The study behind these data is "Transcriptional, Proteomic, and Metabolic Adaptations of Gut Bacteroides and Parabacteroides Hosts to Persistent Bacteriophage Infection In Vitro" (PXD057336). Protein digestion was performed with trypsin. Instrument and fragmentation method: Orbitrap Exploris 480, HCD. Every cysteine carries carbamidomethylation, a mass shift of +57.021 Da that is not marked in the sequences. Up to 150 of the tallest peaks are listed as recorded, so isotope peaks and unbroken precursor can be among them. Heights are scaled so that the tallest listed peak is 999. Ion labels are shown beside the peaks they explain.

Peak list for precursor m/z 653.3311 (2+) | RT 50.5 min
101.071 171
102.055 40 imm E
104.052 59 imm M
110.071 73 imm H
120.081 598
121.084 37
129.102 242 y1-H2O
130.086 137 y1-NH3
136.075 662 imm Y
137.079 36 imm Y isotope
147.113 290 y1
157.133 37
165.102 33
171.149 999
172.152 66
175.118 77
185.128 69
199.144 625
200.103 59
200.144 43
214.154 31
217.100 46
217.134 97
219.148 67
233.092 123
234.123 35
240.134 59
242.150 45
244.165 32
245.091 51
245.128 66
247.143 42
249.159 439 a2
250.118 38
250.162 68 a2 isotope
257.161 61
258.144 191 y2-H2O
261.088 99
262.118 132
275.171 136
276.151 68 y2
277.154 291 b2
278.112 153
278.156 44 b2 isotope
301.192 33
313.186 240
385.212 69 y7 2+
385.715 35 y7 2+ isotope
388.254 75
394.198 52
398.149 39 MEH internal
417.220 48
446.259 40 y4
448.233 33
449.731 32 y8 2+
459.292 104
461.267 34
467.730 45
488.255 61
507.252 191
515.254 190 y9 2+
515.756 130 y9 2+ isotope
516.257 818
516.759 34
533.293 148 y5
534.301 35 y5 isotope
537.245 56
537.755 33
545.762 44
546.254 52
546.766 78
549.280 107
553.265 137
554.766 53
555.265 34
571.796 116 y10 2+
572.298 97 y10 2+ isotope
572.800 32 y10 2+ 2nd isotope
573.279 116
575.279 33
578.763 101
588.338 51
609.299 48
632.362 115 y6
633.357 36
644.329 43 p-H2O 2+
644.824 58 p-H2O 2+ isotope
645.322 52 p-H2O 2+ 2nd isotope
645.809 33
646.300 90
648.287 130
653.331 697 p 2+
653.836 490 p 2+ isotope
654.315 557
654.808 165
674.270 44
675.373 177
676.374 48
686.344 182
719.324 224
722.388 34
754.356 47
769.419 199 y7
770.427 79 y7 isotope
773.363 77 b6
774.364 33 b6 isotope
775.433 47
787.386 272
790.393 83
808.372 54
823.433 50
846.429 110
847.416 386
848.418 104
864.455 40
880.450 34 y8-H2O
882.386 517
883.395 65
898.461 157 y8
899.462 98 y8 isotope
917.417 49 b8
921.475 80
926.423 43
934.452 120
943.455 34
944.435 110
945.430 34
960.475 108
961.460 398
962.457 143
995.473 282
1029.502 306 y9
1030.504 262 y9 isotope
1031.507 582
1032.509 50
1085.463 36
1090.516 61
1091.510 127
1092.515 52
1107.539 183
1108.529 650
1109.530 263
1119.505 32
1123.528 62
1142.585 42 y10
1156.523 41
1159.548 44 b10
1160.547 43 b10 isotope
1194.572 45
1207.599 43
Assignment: YLMEHVSGIEK (firm, 99%)
Mods: none
Elemental formula: C58H92N14O18S
Theoretical neutral mass: 1304.6435 Da
Precursor mass error: +3.2 ppm
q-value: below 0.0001
Protein's organism: Bacteroides intestinalis
Neutral mass: 1304.648 Da
Another precursor seems to contribute: IAQIYACAGANR (2+), giving y1 175.118, b2 185.128, b3 313.186, y4 417.220, y5 488.255, y6 648.287, y7 719.324, y8 882.386, y9 995.473, y10 1123.528, y11 1194.572